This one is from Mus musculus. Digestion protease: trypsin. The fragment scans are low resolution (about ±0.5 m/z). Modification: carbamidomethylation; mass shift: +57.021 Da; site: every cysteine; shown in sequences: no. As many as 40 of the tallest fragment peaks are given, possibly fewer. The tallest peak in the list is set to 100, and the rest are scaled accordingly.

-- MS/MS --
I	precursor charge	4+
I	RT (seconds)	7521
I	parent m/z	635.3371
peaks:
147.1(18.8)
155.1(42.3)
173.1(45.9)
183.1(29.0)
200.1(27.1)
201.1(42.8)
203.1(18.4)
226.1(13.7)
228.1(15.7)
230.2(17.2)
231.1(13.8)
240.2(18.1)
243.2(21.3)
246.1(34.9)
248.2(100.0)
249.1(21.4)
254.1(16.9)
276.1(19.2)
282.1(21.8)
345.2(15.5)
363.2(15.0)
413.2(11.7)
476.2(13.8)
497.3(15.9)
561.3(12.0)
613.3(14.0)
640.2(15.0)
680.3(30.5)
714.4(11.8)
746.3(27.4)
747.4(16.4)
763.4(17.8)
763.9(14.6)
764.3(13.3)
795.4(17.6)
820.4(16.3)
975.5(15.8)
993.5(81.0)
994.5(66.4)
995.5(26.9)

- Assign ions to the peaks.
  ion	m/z
y1 +K	147.1
y2 +T	248.2
y3 +D	363.2
y4 +L	476.2
y6 +GF	680.3
y7 +D	795.4
y9 +PT	993.5
y9++	497.3
y10++ +K	561.3
y14++	763.4
y15++ +L	820.4
b2 +EA	201.1
y2-H2O	230.2
y3-H2O	345.2
y9-H2O	975.5
b2-H2O	183.1
b3-H2O	282.1
b4-H2O	413.2
a2	173.1

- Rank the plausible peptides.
  1) EAVMNINKLGSLFKPTDGFLDTK (0.99)

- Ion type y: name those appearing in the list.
  y1, y2, y3, y4, y6, y7, y9, y10, y14 and y15.

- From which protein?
  Vitamin K-dependent protein S (Pros1, Q08761), residues 402 to 424.

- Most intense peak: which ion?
  m/z 248.2 is identified as y2, representing the last 2 residues (TK), charge 1+.